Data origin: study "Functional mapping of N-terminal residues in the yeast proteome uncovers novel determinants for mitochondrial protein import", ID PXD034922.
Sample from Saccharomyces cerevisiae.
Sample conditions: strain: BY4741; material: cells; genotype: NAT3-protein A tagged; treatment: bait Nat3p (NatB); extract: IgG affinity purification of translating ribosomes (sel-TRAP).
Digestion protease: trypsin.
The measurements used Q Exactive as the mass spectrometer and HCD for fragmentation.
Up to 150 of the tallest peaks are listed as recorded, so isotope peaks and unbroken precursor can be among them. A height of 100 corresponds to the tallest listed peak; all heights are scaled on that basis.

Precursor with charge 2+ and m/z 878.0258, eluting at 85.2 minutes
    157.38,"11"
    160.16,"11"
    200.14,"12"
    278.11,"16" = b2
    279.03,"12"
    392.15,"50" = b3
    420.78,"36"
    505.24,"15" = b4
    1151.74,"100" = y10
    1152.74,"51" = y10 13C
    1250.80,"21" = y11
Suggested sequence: YNNIVPVLNLELLLK
Reliability: 0.90
Modifications: none | Monoisotopic mass: 1754.0342 Da | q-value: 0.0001 | Taxon: Saccharomyces cerevisiae